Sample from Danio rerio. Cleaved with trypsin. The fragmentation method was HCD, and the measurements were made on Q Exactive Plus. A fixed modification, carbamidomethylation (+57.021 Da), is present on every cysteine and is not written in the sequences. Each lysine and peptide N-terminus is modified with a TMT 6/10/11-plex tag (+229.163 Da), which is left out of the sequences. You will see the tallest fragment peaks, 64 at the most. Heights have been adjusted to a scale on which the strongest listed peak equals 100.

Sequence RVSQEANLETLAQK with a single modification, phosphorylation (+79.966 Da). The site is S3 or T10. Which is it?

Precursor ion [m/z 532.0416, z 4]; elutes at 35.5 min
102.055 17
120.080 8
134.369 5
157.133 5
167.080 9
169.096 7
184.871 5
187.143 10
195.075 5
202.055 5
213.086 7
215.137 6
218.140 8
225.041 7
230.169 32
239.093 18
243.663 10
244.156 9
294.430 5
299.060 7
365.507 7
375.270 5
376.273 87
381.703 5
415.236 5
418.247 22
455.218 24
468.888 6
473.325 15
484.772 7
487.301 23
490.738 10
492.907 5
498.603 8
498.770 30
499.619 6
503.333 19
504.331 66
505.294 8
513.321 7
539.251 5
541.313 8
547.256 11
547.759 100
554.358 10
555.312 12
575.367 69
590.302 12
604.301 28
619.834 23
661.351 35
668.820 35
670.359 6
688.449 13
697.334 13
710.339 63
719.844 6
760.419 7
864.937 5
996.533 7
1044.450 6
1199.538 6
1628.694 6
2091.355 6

The modification lies on S3, hence RVS(+79.97)QEANLETLAQK. The observation of b7++ at 547.759, b8++ at 604.301 and b9++ at 668.820 is consistent with S3 and inconsistent with T10.

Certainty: very high, 99%
Fragment ions:
imm E: 102.055
int TL-CO: 187.143
int TL: 215.137
whole tag: 230.169
y2-NH3++: 244.156
y1: 376.273
b5++: 455.218
y2-NH3: 487.301
b6++: 490.738
b7-H3PO4++: 498.770
y2: 504.331
b7++: 547.759
b3-H3PO4: 554.358
b8-H3PO4++: 555.312
y3: 575.367
b8++: 604.301
b9-H3PO4++: 619.834
b9++: 668.820
b10-H3PO4++: 670.359
y4: 688.449
b10-H2O++: 710.339
b7-H3PO4: 996.533